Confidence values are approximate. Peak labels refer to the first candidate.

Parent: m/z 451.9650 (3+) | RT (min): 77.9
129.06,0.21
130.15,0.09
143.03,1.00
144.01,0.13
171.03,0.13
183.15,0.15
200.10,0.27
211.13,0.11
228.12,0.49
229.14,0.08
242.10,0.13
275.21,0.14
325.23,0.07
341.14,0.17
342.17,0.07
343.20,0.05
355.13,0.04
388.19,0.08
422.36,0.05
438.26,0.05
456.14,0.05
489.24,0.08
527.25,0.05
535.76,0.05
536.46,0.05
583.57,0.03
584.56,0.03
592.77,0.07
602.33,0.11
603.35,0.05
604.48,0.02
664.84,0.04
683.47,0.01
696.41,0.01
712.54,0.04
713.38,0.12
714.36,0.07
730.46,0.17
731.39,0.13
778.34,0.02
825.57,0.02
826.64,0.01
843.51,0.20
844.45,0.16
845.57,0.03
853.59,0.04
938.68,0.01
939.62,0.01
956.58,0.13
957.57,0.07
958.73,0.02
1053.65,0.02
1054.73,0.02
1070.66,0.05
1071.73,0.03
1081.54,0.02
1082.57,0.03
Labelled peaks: 129.06 y(1)-H2O | 143.03 a(2) | 171.03 b(2) | 275.21 y(2) | 388.19 y(3) | 422.36 y(7)^2 | 489.24 y(4) | 535.76 y(9)^2 | 602.33 y(5) | 603.35 y(5) M+1 | 713.38 y(6)-NH3 | 714.36 y(6)-NH3 M+1 | 730.46 y(6) | 825.57 y(7)-H2O | 826.64 y(7)-H2O M+1 | 843.51 y(7) | 956.58 y(8) | 957.57 y(8) M+1 | 1053.65 y(9)-NH3 | 1054.73 y(9)-NH3 M+1 | 1070.66 y(9) | 1071.73 y(9) M+1
Peptide call: GILNLLQLTIKK (very high)
Elemental formula: C63H116N16O16
Calculated monoisotopic mass: 1352.8755 Da
Intensity explained: 50%
Bonds covered: 9 of 11
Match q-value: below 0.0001
Measured neutral mass: 1352.873 Da
Order not fixed by the main ion series: G1-I2

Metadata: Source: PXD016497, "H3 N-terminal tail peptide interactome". Sampled organism(s): Xenopus laevis. Sample details: material: egg extract; extract: biotinylated H3.3 N-terminal tail peptide pull-down, streptavidin beads. Proteins were cut into peptides with trypsin. Note that the data were acquired on Orbitrap Fusion with HCD fragmentation. Fragment m/z values are accurate only to about 0.5.